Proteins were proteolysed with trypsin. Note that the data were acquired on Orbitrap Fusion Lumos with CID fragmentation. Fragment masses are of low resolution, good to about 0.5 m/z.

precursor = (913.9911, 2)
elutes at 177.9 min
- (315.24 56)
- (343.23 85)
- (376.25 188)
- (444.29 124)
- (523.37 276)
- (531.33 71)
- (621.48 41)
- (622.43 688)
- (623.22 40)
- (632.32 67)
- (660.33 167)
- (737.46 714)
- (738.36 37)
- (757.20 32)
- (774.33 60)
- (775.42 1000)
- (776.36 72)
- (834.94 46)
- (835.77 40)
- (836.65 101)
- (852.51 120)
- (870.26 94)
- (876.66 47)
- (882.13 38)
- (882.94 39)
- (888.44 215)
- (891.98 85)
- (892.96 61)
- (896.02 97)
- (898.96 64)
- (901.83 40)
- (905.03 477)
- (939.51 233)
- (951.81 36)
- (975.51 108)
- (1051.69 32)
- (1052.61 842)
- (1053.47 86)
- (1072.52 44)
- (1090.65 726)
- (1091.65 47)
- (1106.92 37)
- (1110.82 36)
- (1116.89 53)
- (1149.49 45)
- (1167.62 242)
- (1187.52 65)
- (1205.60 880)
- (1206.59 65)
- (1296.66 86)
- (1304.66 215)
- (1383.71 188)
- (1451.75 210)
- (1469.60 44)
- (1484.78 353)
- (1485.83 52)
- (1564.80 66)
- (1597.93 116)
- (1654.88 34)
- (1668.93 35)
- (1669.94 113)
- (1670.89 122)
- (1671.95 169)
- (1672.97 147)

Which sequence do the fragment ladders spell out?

A precursor at m/z 913.9911 with charge 2+ means a neutral mass of 1825.968 Da.

We read the y series from the C-terminus, starting from water plus a proton (19.018):
y1 376.25: +357.23 = K(+229.16)
y2 523.37: +147.12 = F
y3 622.43: +99.06 = V
y4 737.46: +115.03 = D
y5 852.51: +115.05 = D
y6 939.51: +87.00 = S
y7 1052.61: +113.10 = L/I
y8 1167.62: +115.01 = D
y9 1296.66: +129.04 = E
y10 1383.71: +87.05 = S
y11 1484.78: +101.07 = T
Last y ion to MH+: 342.19 = L/I with the terminal +229.16

The b series goes from the N-terminus, and its starting value is a proton (1.007):
b1 343.23: +342.22 = L/I with the terminal +229.16
b2 444.29: +101.06 = T
b3 531.33: +87.04 = S
b4 660.33: +129.00 = E
b5 775.42: +115.09 = D
b6 888.44: +113.02 = L/I
b7 975.51: +87.07 = S
b8 1090.65: +115.14 = D
b9 1205.60: +114.95 = D
b10 1304.66: +99.06 = V
b11 1451.75: +147.09 = F
The gap from the last b ion to the whole peptide (MH+, less water) is 357.21, which corresponds to K(+229.16)

The peptide comes out as (+229.16)-LTSEDLSDDVFK(+229.16), calculated mass 1825.972 Da. Telling L from I takes more than these masses.

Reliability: firm, 99%
Fragment ions:
- 376.25: y1 +K(+229.16)
- 523.37: y2 +F
- 622.43: y3 +V
- 737.46: y4 +D
- 852.51: y5 +D
- 939.51: y6 +S
- 1052.61: y7 +L
- 1167.62: y8 +D
- 1296.66: y9 +E
- 1383.71: y10 +S
- 1484.78: y11 +T
- 343.23: b1 +(+229.16)-L
- 444.29: b2 +T
- 531.33: b3 +S
- 660.33: b4 +E
- 775.42: b5 +D
- 888.44: b6 +L
- 975.51: b7 +S
- 1090.65: b8 +D
- 1205.60: b9 +D
- 1304.66: b10 +V
- 1451.75: b11 +F
- 1072.52: b8-H2O
- 1187.52: b9-H2O
- 315.24: a1
- 632.32: a4
- 905.03: p-H2O²⁺
- 738.36: y4 iso1
- 776.36: b5 iso1
- 1053.47: y7 iso1
- 1091.65: b8 iso1
- 1206.59: b9 iso1
- 1485.83: y11 iso1